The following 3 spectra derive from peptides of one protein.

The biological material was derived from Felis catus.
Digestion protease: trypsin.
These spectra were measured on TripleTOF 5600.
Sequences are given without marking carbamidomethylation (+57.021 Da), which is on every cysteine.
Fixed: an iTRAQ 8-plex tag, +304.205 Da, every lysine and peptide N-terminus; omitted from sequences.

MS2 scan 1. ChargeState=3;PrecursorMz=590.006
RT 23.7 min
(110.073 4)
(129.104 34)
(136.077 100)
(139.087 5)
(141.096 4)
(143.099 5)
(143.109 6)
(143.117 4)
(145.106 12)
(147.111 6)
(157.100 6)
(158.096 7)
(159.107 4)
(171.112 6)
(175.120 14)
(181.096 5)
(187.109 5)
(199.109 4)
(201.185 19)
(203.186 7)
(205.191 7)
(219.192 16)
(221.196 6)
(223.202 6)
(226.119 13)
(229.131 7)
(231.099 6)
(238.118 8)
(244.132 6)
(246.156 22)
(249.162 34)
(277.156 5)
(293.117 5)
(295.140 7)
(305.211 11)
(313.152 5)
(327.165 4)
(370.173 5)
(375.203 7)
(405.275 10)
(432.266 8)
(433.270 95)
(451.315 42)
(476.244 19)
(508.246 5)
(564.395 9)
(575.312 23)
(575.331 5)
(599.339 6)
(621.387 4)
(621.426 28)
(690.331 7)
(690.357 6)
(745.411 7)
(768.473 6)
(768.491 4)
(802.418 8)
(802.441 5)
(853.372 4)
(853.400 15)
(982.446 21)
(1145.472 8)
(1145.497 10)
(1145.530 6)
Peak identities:
y1+: 451.32
y2+: 564.40
y3+: 621.43
y4+: 768.49
b1+: 433.27
b4+: 745.41
b5+: 802.44
b3-H2O+: 599.34
a1+: 405.28
internal PSQG: 370.17
tag ion: 305.21
Proposed sequence: QPSQGPTFGIK
How sure: confident, 99%

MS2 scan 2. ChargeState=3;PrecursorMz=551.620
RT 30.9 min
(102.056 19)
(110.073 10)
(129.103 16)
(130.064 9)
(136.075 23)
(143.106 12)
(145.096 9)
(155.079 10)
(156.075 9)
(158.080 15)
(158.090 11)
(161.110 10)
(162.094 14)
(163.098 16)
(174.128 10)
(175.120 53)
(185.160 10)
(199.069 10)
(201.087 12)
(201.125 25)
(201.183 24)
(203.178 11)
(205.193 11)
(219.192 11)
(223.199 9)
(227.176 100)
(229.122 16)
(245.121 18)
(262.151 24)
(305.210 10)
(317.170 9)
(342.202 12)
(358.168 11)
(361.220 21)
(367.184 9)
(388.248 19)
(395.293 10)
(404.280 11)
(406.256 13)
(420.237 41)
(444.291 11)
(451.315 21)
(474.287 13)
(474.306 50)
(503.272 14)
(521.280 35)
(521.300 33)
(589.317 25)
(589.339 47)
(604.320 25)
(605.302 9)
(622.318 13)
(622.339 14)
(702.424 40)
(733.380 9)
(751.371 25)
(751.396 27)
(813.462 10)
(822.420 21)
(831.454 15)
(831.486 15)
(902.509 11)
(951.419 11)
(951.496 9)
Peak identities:
y1+: 175.12
y2+: 262.15
y3+: 361.22
y4+: 474.31
y5+: 589.34
y6+: 702.42
y7+: 831.45
y8+: 902.51
b1+: 406.26
b2+: 521.28
b3+: 622.34
b4+: 751.37
b5+: 822.42
y1-NH3+: 158.09
y2-NH3+: 245.12
y7-H2O+: 813.46
b2-H2O+: 503.27
b3-H2O+: 604.32
b4-H2O+: 733.38
internal LDL: 342.20
Imm-E: 102.06
Proposed sequence: TDTEAELDLVSR
How sure: fairly confident, 90%

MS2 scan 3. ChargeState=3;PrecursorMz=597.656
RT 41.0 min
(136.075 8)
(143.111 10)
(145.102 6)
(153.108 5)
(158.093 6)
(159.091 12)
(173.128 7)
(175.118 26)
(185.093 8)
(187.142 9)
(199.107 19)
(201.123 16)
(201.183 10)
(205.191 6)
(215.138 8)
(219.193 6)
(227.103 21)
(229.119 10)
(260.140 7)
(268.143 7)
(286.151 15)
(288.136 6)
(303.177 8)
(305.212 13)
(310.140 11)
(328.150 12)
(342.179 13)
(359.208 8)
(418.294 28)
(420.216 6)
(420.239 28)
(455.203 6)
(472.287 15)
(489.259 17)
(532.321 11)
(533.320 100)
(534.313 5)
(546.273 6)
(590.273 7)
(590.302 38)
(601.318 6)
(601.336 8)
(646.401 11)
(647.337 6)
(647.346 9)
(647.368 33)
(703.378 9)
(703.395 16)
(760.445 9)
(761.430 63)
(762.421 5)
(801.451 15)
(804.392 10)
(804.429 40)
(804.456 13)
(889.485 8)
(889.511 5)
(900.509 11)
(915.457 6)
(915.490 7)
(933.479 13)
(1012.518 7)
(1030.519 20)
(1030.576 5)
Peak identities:
y1+: 175.12
y2+: 303.18
y3+: 489.26
y4+: 590.30
y5+: 703.40
y6+: 804.43
y7+: 933.48
y8+: 1030.52
y10+++: 420.22
b1+: 418.29
b2+: 533.32
b3+: 646.40
b4+: 761.43
y1-NH3+: 158.09
y2-NH3+: 286.15
y7-H2O+: 915.46
y8-H2O+: 1012.52
internal TI-CO: 187.14
internal PE-CO: 199.11
internal DI-CO: 201.12
internal TI: 215.14
internal PE: 227.10
internal DI: 229.12
internal TW-CO: 260.14
internal TW: 288.14
internal PET-H2O: 310.14
internal PET: 328.15
Imm-W: 159.09
tag ion: 305.21
Proposed sequence: LDIDPETITWQR
How sure: confident, 99%

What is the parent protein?
C-1-tetrahydrofolate synthase, cytoplasmic (MTHFD1, A0ABI8A560).

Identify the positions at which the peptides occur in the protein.
QPSQGPTFGIK (411-421), LDIDPETITWQR (521-532), TDTEAELDLVSR (761-772).

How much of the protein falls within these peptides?
A total of 35 of 935 residues (4%).